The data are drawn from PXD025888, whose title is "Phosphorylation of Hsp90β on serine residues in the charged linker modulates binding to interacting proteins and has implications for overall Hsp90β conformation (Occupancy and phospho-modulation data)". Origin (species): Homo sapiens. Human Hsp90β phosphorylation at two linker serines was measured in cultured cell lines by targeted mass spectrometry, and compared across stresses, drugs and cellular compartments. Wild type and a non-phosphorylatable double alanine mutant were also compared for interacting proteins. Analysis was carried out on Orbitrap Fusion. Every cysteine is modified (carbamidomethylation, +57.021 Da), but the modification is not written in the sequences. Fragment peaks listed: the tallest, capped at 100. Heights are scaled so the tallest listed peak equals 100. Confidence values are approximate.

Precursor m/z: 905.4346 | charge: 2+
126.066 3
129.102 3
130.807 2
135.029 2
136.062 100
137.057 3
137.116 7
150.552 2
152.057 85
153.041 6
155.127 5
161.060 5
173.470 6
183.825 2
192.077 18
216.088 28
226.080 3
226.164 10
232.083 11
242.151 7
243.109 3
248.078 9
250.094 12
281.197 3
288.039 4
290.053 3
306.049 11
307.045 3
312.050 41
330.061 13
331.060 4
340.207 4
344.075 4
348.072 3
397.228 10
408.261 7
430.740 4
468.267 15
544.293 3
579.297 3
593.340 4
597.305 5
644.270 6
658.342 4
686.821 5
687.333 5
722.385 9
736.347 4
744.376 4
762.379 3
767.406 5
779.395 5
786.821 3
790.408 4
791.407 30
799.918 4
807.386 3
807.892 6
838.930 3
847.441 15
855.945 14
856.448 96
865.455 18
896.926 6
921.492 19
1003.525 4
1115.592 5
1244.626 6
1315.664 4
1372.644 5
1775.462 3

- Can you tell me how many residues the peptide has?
  It contains 18 residues.

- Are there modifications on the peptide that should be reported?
  Yes, this peptide has a heavy SILAC label on R1, phosphorylation on S8 and a heavy SILAC label on K18.

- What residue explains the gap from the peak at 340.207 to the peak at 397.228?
  For a gap of 57.021, the match is glycine (G), with residue mass 57.021.

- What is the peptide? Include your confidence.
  {"R[Label:13C(6)15N(4)]AAVGQES[Phospho]PGGLEAGNAK[Label:13C(6)15N(2)]": "confident"}

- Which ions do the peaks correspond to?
  137.12 -> y1-H2O; 155.13 -> y1; 226.16 -> y2; 242.15 -> int(AAV); 243.11 -> int(AGN); 281.20 -> a3; 340.21 -> y3; 397.23 -> y4; 408.26 -> b4; 468.27 -> y5; 579.30 -> y6-H2O; 593.34 -> b6; 597.31 -> y6; 658.34 -> b14-H3PO4^2; 722.39 -> b7; 767.41 -> y8; 779.40 -> b17-H3PO4^2; 791.41 -> b8-H3PO4; 856.45 -> prec-H3PO4^2; 896.93 -> prec-NH3^2; 921.49 -> y10; 1115.59 -> b12-H3PO4; 1244.63 -> b13-H3PO4; 1315.66 -> b14-H3PO4

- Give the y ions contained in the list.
  y1, y2, y3, y4, y5, y6, y8 and y10.